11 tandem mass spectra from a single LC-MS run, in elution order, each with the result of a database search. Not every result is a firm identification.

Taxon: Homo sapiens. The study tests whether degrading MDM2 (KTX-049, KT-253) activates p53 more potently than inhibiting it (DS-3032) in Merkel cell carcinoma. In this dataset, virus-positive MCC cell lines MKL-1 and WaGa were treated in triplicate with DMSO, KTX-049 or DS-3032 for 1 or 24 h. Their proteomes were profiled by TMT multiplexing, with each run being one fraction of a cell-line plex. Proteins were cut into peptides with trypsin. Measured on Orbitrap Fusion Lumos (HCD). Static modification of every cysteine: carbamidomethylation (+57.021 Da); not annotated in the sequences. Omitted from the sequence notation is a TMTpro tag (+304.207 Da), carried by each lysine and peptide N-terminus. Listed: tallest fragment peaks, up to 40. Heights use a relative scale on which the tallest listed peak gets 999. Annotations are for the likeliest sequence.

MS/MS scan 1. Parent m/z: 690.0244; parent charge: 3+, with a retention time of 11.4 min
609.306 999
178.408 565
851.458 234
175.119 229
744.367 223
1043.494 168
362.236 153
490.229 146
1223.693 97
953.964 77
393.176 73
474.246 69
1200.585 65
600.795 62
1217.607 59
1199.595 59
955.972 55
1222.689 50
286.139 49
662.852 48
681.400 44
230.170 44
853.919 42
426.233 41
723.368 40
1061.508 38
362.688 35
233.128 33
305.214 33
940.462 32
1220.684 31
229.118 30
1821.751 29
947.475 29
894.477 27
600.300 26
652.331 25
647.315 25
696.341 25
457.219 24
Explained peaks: 175.119 = y_1; 647.315 = y_5; 744.367 = y_6; 1217.607 = y_10; 609.306 = y_10^2; 853.919 = y_15^2; 362.236 = b_1; 851.458 = b_6; 662.852 = b_10^2; 947.475 = b_15^2; 940.462 = y_8-NH3; 1199.595 = y_10-H2O; 1200.585 = y_10-NH3; 600.300 = y_10-H2O^2; 600.795 = y_10-NH3^2; 393.176 = int. PPT(-h2o)D; 474.246 = int. PYGR; 490.229 = int. PPPT(-h2o)D; 305.214 = tag ion
Sequence: GPPPT(-h2o)DPYGRPPPYDR (0.25); or GPPPTD(-h2o)PYGRPPPYDR (0.15)

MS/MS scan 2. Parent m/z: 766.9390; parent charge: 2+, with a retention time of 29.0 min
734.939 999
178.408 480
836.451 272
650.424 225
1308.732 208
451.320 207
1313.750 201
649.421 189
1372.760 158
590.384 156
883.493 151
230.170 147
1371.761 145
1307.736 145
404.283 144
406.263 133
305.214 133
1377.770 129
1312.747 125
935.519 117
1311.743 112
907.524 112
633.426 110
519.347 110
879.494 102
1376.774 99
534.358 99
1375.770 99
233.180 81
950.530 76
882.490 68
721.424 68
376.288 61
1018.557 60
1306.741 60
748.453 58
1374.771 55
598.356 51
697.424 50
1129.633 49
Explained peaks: 451.320 = y_1; 598.356 = y_2; 697.424 = y_3; 406.263 = b_1; 519.347 = b_2; 590.384 = b_3; 721.424 = b_4; 836.451 = b_5; 935.519 = b_6; 534.358 = y_2-CH4SO; 633.426 = y_3-CH4SO; 748.453 = y_4-CH4SO; 879.494 = y_5-CH4SO; 950.530 = y_6-CH4SO; 1018.557 = b_7-CH4SO; 907.524 = a_6; 734.939 = prec-CH4SO^2; 305.214 = tag ion
Sequence: TLAMDVM(ox)K (0.99)
Mods: oxidation on M7; Theoretical neutral mass: 1531.8599 Da; Share of listed intensity explained: 48%; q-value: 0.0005; Taxon: Homo sapiens

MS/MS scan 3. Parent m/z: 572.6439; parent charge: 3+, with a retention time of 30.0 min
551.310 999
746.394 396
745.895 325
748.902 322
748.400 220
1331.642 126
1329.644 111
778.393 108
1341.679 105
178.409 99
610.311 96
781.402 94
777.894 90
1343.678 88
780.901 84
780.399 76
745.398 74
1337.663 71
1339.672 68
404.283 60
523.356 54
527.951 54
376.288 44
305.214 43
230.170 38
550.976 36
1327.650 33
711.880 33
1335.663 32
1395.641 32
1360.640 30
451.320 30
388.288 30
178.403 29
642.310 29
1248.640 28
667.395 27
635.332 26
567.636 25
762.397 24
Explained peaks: no ion series assigned
Sequence: unknown

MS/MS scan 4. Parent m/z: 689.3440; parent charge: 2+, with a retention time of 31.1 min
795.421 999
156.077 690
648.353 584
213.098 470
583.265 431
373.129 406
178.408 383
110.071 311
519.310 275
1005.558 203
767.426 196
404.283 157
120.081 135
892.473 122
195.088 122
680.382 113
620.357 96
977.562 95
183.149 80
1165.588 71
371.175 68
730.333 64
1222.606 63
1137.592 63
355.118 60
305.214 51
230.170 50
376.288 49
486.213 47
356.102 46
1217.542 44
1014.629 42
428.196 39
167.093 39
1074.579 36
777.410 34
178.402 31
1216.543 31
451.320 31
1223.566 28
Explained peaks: 156.077 = y_1; 213.098 = y_2; 373.129 = y_3; 486.213 = y_4; 583.265 = y_5; 730.333 = y_6; 404.283 = b_1; 519.310 = b_2; 648.353 = b_3; 795.421 = b_4; 892.473 = b_5; 1005.558 = b_6; 1165.588 = b_7; 1222.606 = b_8; 195.088 = y_2-H2O; 355.118 = y_3-H2O; 777.410 = b_4-H2O; 376.288 = a_1; 620.357 = a_3; 767.426 = a_4; 977.562 = a_6; 1137.592 = a_7; 371.175 = int. PLC; 428.196 = int. PLCG; 110.071 = immonium H; 120.081 = immonium F; 305.214 = tag ion
Sequence: VDEFPLCGH (0.99)
Mods: only the fixed ones; Theoretical neutral mass: 1376.6719 Da; Share of listed intensity explained: 86%; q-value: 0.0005; Taxon: Homo sapiens

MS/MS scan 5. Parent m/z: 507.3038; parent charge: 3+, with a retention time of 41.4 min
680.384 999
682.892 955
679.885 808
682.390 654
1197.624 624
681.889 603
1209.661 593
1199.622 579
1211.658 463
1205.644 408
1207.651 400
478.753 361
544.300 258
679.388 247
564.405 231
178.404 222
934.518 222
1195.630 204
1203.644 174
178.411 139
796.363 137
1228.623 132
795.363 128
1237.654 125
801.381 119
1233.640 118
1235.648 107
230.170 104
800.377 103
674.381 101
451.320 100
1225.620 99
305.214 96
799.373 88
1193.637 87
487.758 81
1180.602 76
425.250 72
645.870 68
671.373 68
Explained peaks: no ion series assigned
Sequence: unidentified

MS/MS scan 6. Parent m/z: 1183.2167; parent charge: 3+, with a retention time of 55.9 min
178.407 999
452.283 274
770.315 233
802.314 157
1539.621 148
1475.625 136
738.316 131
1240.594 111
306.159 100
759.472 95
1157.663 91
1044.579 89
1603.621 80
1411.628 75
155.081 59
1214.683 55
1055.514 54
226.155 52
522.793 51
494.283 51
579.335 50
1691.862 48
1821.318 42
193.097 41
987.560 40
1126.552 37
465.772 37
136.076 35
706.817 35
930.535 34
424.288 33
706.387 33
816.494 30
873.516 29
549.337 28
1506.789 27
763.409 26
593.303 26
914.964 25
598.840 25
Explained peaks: 306.159 = y_2; 1603.621 = y_15; 802.314 = y_15^2; 452.283 = b_1; 549.337 = b_2; 759.472 = b_4; 816.494 = b_5; 873.516 = b_6; 930.535 = b_7; 987.560 = b_8; 1044.579 = b_9; 1157.663 = b_10; 1214.683 = b_11; 1506.789 = b_13; 1691.862 = b_15; 1539.621 = y_15-CH4SO; 770.315 = y_15-CH4SO^2; 424.288 = a_1; 136.076 = immonium Y
Sequence: FPPLGGGGGIGYEANPGVPPATM(ox)SGSM(diox)MGSDMR (0.15); or FPPLGGGGGIGYEANPGVPPATM(ox)SGSMM(diox)GSDMR (0.15); or FPPLGGGGGIGYEANPGVPPATMSGSM(diox)M(ox)GSDMR (0.10)

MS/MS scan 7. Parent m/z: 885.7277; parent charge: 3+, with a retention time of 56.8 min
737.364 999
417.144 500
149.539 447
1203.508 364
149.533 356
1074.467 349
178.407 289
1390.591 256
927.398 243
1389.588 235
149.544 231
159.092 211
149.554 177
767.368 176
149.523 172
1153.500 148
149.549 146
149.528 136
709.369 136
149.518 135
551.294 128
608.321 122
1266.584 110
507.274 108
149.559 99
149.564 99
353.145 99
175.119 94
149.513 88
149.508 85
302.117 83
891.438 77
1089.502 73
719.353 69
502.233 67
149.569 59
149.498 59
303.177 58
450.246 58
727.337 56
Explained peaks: 175.119 = y_1; 303.177 = y_2; 450.246 = y_3; 551.294 = y_4; 767.368 = y_6; 927.398 = y_7; 1074.467 = y_8; 1203.508 = y_9; 1389.588 = y_10; 507.274 = b_2; 608.321 = b_3; 737.364 = b_4; 891.438 = b_6; 1153.500 = b_8; 1266.584 = b_9; 719.353 = b_4-H2O; 1089.502 = b_8-CH4SO; 709.369 = a_4; 302.117 = int. PGM(ox); 417.144 = int. PGM(ox)D; 159.092 = immonium W; 1390.591 = y_10+i
Sequence: SDTEPGM(ox)DLWEFCSETFQR (0.98)
Mods: oxidation on M7; Theoretical neutral mass: 2654.1590 Da; Share of listed intensity explained: 62%; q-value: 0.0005; Taxon: Homo sapiens

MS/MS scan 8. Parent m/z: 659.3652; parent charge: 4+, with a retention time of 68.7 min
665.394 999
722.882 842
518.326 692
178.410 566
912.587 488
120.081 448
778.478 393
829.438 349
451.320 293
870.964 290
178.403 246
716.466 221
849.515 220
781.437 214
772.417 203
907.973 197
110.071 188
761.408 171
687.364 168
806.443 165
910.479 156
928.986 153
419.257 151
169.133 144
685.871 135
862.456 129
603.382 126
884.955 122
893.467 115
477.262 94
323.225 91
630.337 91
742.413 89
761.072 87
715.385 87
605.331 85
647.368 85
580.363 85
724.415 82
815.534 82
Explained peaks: 451.320 = y_1; 580.363 = y_2; 724.415 = y_4; 781.437 = y_5; 687.364 = y_10^2; 722.882 = y_11^2; 772.417 = y_12^2; 829.438 = y_13^2; 893.467 = y_14^2; 928.986 = y_15^2; 419.257 = b_1; 518.326 = b_2; 665.394 = b_3; 778.478 = b_4; 849.515 = b_5; 884.955 = y_14-NH3^2; 120.081 = immonium F
Sequence: NVFIAQNVASLQELGGSEK + a sodium ion in place of a proton (+21.982 Da) (site open) (0.90)
Taxon: Homo sapiens

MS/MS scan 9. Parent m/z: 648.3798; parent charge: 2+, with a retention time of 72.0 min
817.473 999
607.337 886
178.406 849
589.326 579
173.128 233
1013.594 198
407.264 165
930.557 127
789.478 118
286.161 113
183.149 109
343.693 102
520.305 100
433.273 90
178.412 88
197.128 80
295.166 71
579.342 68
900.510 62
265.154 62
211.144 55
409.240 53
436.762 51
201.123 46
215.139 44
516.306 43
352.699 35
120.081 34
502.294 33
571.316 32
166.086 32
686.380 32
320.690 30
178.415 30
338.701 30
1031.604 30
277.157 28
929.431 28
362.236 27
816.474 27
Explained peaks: 166.086 = y_1; 265.154 = y_2; 362.236 = b_1; 433.273 = b_2; 520.305 = b_3; 607.337 = b_4; 817.473 = b_6; 930.557 = b_7; 1031.604 = b_8; 502.294 = b_3-H2O; 589.326 = b_4-H2O; 686.380 = b_5-H2O; 1013.594 = b_8-H2O; 579.342 = a_4; 789.478 = a_6; 173.128 = int. TV-CO; 183.149 = int. PL-CO; 197.128 = int. IT-H2O; 201.123 = int. TV; 211.144 = int. PL; 215.139 = int. IT; 120.081 = immonium F
Sequence: GASSPLITVF (0.99)
Mods: only the fixed ones; Theoretical neutral mass: 1294.7457 Da; Share of listed intensity explained: 68%; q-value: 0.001

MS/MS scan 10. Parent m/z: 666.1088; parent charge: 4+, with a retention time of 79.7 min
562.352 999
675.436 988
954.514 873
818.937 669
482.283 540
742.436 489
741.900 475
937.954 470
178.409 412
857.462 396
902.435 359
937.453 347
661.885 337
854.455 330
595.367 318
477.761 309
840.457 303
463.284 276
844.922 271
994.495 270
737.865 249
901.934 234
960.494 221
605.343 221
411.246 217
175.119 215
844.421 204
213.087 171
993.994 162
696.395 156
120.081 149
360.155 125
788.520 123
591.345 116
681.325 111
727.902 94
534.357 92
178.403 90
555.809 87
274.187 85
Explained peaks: no ion series assigned
Sequence: unidentified

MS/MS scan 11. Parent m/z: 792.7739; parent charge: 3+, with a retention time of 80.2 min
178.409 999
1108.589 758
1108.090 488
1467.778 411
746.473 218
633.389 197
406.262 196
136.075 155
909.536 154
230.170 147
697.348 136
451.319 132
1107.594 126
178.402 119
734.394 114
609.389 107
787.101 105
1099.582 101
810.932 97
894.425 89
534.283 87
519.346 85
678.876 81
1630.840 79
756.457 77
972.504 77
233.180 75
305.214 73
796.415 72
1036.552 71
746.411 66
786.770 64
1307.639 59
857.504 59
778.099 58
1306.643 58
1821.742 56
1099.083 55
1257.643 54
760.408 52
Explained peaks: 451.319 = y_1; 857.504 = y_5; 1630.840 = y_12; 406.262 = b_1; 633.389 = b_4; 746.473 = b_5; 1257.643 = y_9-NH3; 786.770 = prec-H2O^3; 787.101 = prec-NH3^3; 305.214 = tag ion
Sequence: TGLGLLQDSGLCVVADK, carrying a sodium ion in place of a proton (+21.982 Da) at an undetermined site (0.40)